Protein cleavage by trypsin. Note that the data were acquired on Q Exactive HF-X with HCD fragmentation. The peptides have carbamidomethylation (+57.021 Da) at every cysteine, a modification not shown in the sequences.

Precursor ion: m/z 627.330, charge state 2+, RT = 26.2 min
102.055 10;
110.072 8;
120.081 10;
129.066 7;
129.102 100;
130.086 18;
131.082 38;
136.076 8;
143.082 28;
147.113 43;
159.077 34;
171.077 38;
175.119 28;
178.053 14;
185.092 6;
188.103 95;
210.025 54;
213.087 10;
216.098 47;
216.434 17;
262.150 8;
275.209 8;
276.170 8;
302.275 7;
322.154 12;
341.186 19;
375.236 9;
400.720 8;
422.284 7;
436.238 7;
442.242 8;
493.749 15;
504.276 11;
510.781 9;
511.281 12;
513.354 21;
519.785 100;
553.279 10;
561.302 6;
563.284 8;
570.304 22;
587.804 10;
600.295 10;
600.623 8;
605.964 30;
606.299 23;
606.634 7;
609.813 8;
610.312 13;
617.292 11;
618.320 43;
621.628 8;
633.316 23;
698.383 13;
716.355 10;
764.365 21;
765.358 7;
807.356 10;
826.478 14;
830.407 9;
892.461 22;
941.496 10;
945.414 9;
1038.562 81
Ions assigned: {"y1 +K": 147.113, "y2 +K": 275.209, "y3 +F": 422.284, "y5 +FE": 698.383, "y6 +K": 826.478, "y7 +D": 941.496, "y8 +P": 1038.562, "y8²⁺": 519.785, "y9²⁺ +T": 570.304, "b2 +NT": 216.098, "y1-H2O": 129.102, "y1-NH3": 130.086, "y5-NH3²⁺": 341.186, "y8-H2O²⁺": 510.781, "y8-NH3²⁺": 511.281, "y9-H2O²⁺": 561.302, "a2": 188.103, "prec-H2O²⁺": 618.320, "int PD-CO": 185.092, "int PD": 213.087, "int KF": 276.170, "int PDKFE": 617.292, "int PDKFEF": 764.365, "imm E": 102.055, "imm F": 120.081}
Ranking:
1. NTPDKFEFKK: 0.99
Molecular formula: C58H88N14O17
Precursor neutral mass: 1252.645 Da
Order taken from the database: F6-E7